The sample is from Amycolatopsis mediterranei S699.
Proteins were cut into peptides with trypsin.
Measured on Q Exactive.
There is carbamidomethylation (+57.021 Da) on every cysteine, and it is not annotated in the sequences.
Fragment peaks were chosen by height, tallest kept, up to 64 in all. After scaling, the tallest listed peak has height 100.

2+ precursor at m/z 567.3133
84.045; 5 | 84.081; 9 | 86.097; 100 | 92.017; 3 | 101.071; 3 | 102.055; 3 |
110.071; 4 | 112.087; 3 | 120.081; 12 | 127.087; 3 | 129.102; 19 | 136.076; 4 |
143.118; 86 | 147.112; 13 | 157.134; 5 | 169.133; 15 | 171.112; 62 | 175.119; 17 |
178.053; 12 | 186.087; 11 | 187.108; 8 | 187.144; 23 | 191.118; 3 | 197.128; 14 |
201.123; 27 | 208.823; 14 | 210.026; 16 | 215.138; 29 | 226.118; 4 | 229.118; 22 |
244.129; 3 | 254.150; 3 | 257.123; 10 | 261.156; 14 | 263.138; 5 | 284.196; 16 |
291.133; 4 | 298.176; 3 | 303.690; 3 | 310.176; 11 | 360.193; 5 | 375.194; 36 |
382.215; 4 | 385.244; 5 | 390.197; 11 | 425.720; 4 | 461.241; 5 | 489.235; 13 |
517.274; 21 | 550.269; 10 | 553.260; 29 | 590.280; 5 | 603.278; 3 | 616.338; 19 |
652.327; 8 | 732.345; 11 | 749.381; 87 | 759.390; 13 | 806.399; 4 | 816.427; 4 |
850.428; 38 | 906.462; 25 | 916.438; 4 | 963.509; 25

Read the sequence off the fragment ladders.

The 2+ precursor at m/z 567.3133 corresponds to a neutral mass of 1132.612 Da.

Start at 19.018 (water plus a proton) and follow the y series from the C-terminus:
y1 147.112: +128.094 = K
y2 261.156: +114.044 = N
y3 390.197: +129.041 = E
y4 553.260: +163.063 = Y
y5 652.327: +99.067 = V
y6 749.381: +97.054 = P
y7 850.428: +101.047 = T
y8 963.509: +113.081 = L/I
Between the last y ion and the whole peptide (MH+): 170.11 = perhaps A + V, or G + L/I (order unknown)

b-ion ladder, read starting at the N-terminus, from a single proton (1.007):
b2 171.112: +170.105 = perhaps A + V, or G + L/I (order unknown)
b3 284.196: +113.084 = L/I
b4 385.244: +101.048 = T

What the steps support is <170.105>LTPVYENK; they leave the rest open. Read L as L or I.

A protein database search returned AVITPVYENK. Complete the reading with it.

AV weighs 170.106, for the gap of 170.105.
Its calculated mass is 1132.613 Da, and the precursor gives 1132.612.

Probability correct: 0.99
Identified fragments: 147.11 [y(1)], 261.16 [y(2)], 390.20 [y(3)], 553.26 [y(4)], 652.33 [y(5)], 749.38 [y(6)], 375.19 [y(6)++], 850.43 [y(7)], 425.72 [y(7)++], 963.51 [y(8)], 171.11 [b(2)], 284.20 [b(3)], 385.24 [b(4)], 129.10 [y(1)-H2O], 244.13 [y(2)-NH3], 143.12 [a(2)], 169.13 [PV-CO internal], 187.14 [IT-CO internal], 197.13 [PV internal], 215.14 [IT internal], 263.14 [VY internal], 298.18 [TPV internal], 360.19 [PVY internal], 461.24 [TPVY internal], 489.24 [PVYE internal], 603.28 [PVYEN internal], 84.05 [E-H2O immonium], 84.08 [K-NH3 immonium], 86.10 [L/I immonium], 102.06 [E immonium], 136.08 [Y immonium]